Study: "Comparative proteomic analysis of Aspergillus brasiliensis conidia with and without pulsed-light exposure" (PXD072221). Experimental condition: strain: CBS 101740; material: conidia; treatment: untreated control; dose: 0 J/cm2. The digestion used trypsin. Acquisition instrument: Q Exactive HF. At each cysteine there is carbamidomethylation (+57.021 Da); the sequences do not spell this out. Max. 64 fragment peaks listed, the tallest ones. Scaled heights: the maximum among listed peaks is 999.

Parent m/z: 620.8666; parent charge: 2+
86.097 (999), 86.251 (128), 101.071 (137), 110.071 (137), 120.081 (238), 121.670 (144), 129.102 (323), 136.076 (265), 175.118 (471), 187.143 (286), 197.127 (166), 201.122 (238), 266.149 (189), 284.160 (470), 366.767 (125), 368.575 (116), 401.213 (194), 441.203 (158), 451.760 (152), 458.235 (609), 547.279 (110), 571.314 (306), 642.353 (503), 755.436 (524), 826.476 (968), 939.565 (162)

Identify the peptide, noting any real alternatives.
LSTIALALGPER, probability 0.99

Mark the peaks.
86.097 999 L/I immonium
86.251 128 unassigned
101.071 137 unassigned
110.071 137 unassigned
120.081 238 unassigned
121.670 144 unassigned
129.102 323 unassigned
136.076 265 unassigned
175.118 471 y1
187.143 286 unassigned
197.127 166 unassigned
201.122 238 b2
266.149 189 unassigned
284.160 470 b3-H2O
366.767 125 unassigned
368.575 116 unassigned
401.213 194 y3
441.203 158 y4-NH3
451.760 152 unassigned
458.235 609 y4
547.279 110 unassigned
571.314 306 y5
642.353 503 y6
755.436 524 y7
826.476 968 y8
939.565 162 y9